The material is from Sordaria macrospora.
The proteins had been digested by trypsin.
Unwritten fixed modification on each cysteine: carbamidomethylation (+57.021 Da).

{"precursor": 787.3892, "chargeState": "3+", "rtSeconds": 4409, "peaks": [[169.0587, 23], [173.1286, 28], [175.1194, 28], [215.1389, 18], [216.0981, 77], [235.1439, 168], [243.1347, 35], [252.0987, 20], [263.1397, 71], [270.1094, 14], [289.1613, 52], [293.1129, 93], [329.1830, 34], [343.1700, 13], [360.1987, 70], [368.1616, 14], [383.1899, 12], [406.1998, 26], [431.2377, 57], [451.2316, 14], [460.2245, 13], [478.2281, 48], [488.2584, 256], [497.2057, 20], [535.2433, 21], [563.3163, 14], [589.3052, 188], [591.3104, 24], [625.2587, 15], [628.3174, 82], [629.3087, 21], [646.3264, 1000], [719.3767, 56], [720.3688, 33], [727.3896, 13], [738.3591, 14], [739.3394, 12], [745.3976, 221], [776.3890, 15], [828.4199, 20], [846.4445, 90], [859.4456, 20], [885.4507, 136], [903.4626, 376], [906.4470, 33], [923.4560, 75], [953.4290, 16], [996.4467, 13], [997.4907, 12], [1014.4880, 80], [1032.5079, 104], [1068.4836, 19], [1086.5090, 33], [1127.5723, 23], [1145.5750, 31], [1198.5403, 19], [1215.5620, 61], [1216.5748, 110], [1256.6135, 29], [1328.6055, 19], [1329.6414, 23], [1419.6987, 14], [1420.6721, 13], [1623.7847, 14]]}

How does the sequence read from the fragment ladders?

Precursor neutral mass is 2359.146 Da (m/z 787.3892, charge state 3+).

y series, read from the C-terminus, starting from water plus a proton (19.018):
y1 175.1194: +156.1016 = R
y 289.1613: +114.0419 = possibly N, or G + G
y 360.1987: +71.0374 = A
y 431.2377: +71.0390 = A
y 488.2584: +57.0207 = G
y 589.3052: +101.0468 = T
y 646.3264: +57.0212 = G
y 745.3976: +99.0712 = V
y 846.4445: +101.0469 = T
y 903.4626: +57.0181 = G
y 1032.5079: +129.0453 = E
y 1145.5750: +113.0671 = L/I
What remains between the final y ion and the whole peptide (MH+)? 1214.58 = an open gap

With a proton (1.007) as the starting point, the b ladder from the N-terminus reads:
b2 263.1397: +262.1324 = tentatively V + Y, order unknown
b4 478.2281: +215.0884 = tentatively N + T, or Q + S, order unknown
b5 591.3104: +113.0823 = L/I
b6 719.3767: +128.0663 = Q
b7 776.3890: +57.0123 = G
b8 923.4560: +147.0670 = F
b9 1086.5090: +163.0530 = Y
b10 1215.5620: +129.0530 = E

Putting the steps together: <gap 262.1324><gap 215.0884>LQGFYELEGTVGTGAA<gap 114.0419>R. This is not a full sequence. Each L may be isoleucine.

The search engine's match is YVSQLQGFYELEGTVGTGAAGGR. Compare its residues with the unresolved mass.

YV accounts for the 262.1324 gap (calc. 262.132).
SQ accounts for the 215.0884 gap (calc. 215.091).
GG accounts for the 114.0419 gap (calc. 114.043).
The peptide's calculated mass is 2359.144 Da.

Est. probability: 99%
Peak identities:
m/z 175.12: y1
m/z 289.16: y3
m/z 360.20: y4
m/z 431.24: y5
m/z 488.26: y6
m/z 589.31: y7
m/z 646.33: y8
m/z 745.40: y9
m/z 846.44: y10
m/z 903.46: y11
m/z 1032.51: y12
m/z 1145.58: y13
m/z 263.14: b2
m/z 478.23: b4
m/z 591.31: b5
m/z 719.38: b6
m/z 776.39: b7
m/z 923.46: b8
m/z 1086.51: b9
m/z 1215.56: b10
m/z 343.17: y4-NH3
m/z 628.32: y8-H2O
m/z 629.31: y8-NH3
m/z 727.39: y9-H2O
m/z 828.42: y10-H2O
m/z 885.45: y11-H2O
m/z 1014.49: y12-H2O
m/z 1127.57: y13-H2O
m/z 1256.61: y14-H2O
m/z 1419.70: y15-H2O
m/z 1420.67: y15-NH3
m/z 1623.78: y17-H2O
m/z 997.49: y20-NH3²⁺
m/z 460.22: b4-H2O
m/z 906.45: b8-NH3
m/z 1198.54: b10-NH3
m/z 235.14: a2
m/z 563.32: a5
m/z 215.14: internal EL-CO
m/z 216.10: internal SQ
m/z 243.13: internal EL
m/z 293.11: internal YE
m/z 329.18: internal SQL
m/z 368.16: internal GFY
m/z 406.20: internal YEL
m/z 497.21: internal GFYE
m/z 535.24: internal YELE